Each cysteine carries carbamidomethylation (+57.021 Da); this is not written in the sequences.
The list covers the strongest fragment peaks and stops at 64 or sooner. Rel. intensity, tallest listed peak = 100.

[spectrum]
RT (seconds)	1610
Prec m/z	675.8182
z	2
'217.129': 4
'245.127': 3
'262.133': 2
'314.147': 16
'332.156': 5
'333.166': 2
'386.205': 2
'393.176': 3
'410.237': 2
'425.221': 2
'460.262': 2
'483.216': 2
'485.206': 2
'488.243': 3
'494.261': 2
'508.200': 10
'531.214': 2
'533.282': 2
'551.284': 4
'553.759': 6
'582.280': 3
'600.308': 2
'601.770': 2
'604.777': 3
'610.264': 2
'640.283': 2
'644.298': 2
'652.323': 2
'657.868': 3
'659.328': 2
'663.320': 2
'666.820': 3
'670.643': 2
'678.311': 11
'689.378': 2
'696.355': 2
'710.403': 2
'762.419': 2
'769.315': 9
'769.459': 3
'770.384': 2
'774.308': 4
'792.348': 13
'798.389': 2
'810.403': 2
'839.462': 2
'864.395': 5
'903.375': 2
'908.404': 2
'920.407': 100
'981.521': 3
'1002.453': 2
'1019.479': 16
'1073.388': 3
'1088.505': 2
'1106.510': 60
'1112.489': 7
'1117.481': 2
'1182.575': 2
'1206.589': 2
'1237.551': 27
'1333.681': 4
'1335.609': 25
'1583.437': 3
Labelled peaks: [(262.133, "y(2)+ +DK"), (393.176, "y(3)+ +M"), (508.200, "y(4)+ +D"), (678.311, "y(6)+ +GI"), (792.348, "y(7)+ +N"), (920.407, "y(9)+ +GA"), (1019.479, "y(10)+ +V"), (1106.510, "y(11)+ +S"), (553.759, "y(11)++"), (1237.551, "y(12)+ +M"), (245.127, "b(2)+ +LM"), (332.156, "b(3)+ +S"), (488.243, "b(5)+ +VG"), (903.375, "y(9)-NH3+"), (1002.453, "y(10)-NH3+"), (1088.505, "y(11)-H2O+"), (610.264, "y(12)-H2O++"), (314.147, "b(3)-H2O+"), (666.820, "parent-H2O++")]
Suggested sequence: LMSVGANGIDMDK [very strong]
Elemental formula: C55H95N15O20S2
Calculated mass: 1349.6319 Da
Mass error: -7.5 ppm
Intensity explained: 67%
Bonds covered: 10 of 12
From protein: fumarate reductase (NADH) (PDIGIT_LOCUS4557, A0A9W4UC20)
Location: 232-244
Measured neutral mass: 1349.622 Da
Cleavage: one end was not made by the enzyme
Order not shown by the fragments: G8-I9, D12-K13

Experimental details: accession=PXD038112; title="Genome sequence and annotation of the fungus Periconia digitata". Species of origin: Periconia digitata. Recorded for this sample: strain: Y3 (CNCM I-4278); material: mycelium. Digestion of the proteins employed trypsin. For these measurements the instrument was timsTOF Pro.